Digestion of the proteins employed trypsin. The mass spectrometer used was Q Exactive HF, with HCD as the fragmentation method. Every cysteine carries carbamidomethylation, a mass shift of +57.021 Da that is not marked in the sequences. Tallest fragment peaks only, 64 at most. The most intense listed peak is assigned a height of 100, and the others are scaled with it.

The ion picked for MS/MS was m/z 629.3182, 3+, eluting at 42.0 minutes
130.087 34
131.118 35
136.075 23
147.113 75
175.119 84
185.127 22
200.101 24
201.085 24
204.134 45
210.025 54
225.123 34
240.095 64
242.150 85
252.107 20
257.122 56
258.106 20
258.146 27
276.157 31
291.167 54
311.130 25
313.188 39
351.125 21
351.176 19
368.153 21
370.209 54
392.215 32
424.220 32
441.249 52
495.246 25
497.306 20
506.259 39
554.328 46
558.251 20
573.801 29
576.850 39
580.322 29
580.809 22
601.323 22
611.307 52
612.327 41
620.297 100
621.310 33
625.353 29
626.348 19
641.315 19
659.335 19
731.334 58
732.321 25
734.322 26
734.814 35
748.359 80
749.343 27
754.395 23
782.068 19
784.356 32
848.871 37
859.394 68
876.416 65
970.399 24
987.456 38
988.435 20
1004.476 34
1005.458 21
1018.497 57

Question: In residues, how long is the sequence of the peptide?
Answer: A total of 17 residues.

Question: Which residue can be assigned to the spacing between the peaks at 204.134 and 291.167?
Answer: The gap is 87.033, which matches serine (S), residue mass 87.032.

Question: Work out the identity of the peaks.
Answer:
y1 147.113
y2 204.134
y3 291.167
y4 392.215
y5 506.259
y6 620.297
y7 748.359
y8 876.416
y9 1004.476
b2 242.150
b3 370.209
b4 441.249
b5 554.328
y1-NH3 130.087
y7-NH3 731.334
y8-NH3 859.394
y9-NH3 987.456
b2-NH3 225.123
b4-NH3 424.220
internal AL 185.127
internal EQ 258.106
internal QAL 313.188

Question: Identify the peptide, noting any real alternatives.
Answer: LQQALAEQQQQNNTSGK (prob. 0.99)

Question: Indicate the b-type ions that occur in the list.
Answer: b2, b3, b4 and b5.